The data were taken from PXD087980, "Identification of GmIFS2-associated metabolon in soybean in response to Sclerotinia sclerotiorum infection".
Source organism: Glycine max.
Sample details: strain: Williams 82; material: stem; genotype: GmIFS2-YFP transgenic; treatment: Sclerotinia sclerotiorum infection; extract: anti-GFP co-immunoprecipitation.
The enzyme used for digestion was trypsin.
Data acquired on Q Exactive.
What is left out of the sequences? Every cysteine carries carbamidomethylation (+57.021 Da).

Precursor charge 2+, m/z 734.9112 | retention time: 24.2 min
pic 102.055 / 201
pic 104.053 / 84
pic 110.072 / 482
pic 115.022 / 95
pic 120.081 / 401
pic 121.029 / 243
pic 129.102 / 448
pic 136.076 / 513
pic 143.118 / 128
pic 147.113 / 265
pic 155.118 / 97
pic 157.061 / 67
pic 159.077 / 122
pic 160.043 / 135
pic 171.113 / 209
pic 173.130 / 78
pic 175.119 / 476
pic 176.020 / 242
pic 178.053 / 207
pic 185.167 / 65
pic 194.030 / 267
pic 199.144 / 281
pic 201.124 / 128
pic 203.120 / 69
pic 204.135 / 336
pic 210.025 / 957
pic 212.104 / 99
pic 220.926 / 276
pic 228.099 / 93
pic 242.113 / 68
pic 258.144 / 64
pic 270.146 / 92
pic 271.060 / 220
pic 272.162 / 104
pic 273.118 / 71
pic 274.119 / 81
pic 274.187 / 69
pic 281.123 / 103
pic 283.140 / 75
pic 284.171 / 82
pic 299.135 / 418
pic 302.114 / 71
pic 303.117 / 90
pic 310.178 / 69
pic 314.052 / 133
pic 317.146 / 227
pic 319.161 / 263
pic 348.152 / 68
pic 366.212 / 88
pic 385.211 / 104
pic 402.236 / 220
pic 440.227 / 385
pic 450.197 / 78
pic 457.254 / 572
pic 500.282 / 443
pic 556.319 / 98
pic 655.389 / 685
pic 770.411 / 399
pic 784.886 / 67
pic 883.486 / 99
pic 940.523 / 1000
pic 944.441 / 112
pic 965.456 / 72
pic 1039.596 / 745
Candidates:
1. ASTGIVGLDVVPNAR (prob. 0.99)
PTMs: none
Elemental formula: C63H109N19O21
Monoisotopic mass: 1467.8045 Da
Precursor error: +2.2 ppm
Taxon: Glycine max
Measured neutral mass: 1467.808 Da
Order not fixed by the main ion series: A1-S2, T3-G4, G7-L8, P12-A14
Fragment ions: 175.12 y1 +R, 457.25 y4 +PNA, 556.32 y5 +V, 655.39 y6 +V, 770.41 y7 +D, 940.52 y9 +GL, 1039.60 y10 +V, 159.08 b2 +AS, 317.15 b4 +TG, 440.23 y4-NH3, 242.11 b3-H2O, 299.14 b4-H2O, 272.16 int(TGI), 283.14 int(PNA), 385.21 int(VGLD)